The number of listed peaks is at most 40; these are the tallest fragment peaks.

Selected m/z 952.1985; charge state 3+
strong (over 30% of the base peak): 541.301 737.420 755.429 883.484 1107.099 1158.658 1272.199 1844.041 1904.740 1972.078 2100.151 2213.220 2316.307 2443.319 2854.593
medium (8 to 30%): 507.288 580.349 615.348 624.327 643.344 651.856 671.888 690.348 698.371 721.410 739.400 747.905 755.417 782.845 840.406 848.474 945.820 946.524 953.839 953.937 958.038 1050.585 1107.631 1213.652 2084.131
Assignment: AAGLVETLQGAGPFTVLAPTDAAFAKLPK
Est. probability: 0.90
Mods: none | Elemental formula: C132H212N32O38 | Error: +3.4 ppm | Explained intensity: 59% | Backbone bonds with an ion: 11 of 28 | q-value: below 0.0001 | Measured neutral mass: 2853.574 Da
Fragment annotation: 541.30 (b6), 615.35 (y12^2), 624.33 (b7-18), 671.89 (y13^2), 721.41 (y14^2), 737.42 (b8-18), 755.43 (b8), 883.48 (b9), 946.52 (p-17^3), 958.04 (y19^2), 1050.59 (y21^2), 1107.10 (y22^2), 1158.66 (y11), 1213.65 (y24-17^2), 1844.04 (y18), 1972.08 (y20), 2100.15 (y21), 2213.22 (y22), 2443.32 (y24)

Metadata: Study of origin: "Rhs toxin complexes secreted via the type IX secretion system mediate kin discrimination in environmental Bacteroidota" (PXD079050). The analysed material came from Chryseobacterium nematophagum. Recorded for this sample: material: culture supernatant (secreted proteins); time: overnight culture; extract: TCA precipitation. The digestion used trypsin. Instrument used: timsTOF HT.